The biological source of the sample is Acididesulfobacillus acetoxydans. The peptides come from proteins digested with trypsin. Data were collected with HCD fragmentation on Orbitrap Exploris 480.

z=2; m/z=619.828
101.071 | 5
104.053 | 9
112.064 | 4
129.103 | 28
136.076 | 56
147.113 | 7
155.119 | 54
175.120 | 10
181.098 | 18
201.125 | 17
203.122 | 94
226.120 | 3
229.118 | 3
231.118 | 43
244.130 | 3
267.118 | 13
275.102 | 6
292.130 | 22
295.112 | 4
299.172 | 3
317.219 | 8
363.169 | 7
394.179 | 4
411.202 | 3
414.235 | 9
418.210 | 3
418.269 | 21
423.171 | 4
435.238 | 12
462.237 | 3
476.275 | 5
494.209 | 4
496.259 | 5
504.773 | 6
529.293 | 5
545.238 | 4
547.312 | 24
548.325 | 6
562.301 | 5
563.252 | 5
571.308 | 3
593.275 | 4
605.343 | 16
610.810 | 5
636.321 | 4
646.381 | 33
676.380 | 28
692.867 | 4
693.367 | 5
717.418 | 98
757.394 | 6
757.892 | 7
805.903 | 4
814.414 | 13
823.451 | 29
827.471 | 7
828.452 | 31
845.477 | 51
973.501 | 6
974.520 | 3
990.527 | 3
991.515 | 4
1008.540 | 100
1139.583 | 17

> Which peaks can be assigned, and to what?
147.11 y1, 317.22 y3, 418.27 y4, 547.31 y5, 646.38 y6, 717.42 y7, 845.48 y8, 1008.54 y9, 504.77 y9^2, 1139.58 y10, 231.12 b2, 394.18 b3, 593.28 b5, 129.10 y1-18, 827.47 y8-18, 828.45 y8-17, 414.24 y8-18^2, 990.53 y9-18, 991.52 y9-17, 496.26 y9-17^2, 203.12 a2, 201.13 internal-VE-28, 229.12 internal-VE, 267.12 internal-MY-28, 292.13 internal-YQ, 295.11 internal-MY, 299.17 internal-QAV, 363.17 internal-YQA, 423.17 internal-MYQ, 462.24 internal-YQAV, 494.21 internal-MYQA, 101.07 imm Q, 104.05 imm M, 136.08 imm Y

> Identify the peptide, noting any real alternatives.
  VMYQAVETGLK - 0.99
Apparently also in the isolation window: DGDKFAGIPYR, 2+, precursor 619.81. Ions: 175.12 y1, 435.24 y3, 548.33 y4, 563.25 b5, 605.34 y5, 676.38 y6, 823.45 y7